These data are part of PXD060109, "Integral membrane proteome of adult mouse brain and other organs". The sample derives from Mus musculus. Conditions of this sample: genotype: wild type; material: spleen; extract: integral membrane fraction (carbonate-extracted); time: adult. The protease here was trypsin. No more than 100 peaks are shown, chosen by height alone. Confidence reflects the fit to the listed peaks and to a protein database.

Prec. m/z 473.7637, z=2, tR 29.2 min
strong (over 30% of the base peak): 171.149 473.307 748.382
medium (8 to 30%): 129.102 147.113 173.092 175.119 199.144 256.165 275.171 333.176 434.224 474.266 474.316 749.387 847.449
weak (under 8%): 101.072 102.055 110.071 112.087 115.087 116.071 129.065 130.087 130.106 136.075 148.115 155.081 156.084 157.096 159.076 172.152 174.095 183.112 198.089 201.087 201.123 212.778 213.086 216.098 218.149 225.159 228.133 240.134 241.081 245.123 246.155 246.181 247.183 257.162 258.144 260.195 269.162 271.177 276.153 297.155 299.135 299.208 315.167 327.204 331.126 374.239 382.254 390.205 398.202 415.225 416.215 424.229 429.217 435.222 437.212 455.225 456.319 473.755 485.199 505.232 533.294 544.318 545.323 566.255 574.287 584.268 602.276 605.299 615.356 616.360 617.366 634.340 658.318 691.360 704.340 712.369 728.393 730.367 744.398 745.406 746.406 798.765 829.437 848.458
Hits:
1) VVGGTVTGEK (prob. 0.99)
Mods: none
Calculated mass: 945.5131 Da
Precursor mass error: -0.3 ppm
Cleavages seen: 9 of 9
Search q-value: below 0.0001
Stretches of unproven order: none
Fragment annotation: 748.38 y8; 171.15 a2; 199.14 b2; 129.10 y1-H2O; 147.11 y1; 434.22 y4; 847.45 y9; 749.39 y8 isotope; 256.17 b3; 333.18 y3; 691.36 y7; 730.37 y8-H2O; 102.06 Imm-E; 130.09 y1-NH3; 533.29 y5; 216.10 internal GGT; 172.15 a2 isotope; 315.17 y3-H2O; 634.34 y6; 157.10 internal VG; 416.22 y4-H2O; 201.12 internal TV; 258.14 y2-H2O; 276.15 y2; 848.46 y9 isotope; 415.23 y9-H2O(2+); 183.11 internal TV-H2O; 148.12 y1 isotope; 130.11 y1-H2O isotope; 424.23 y9(2+); 829.44 y9-H2O; 159.08 internal GT; 198.09 internal GGT-H2O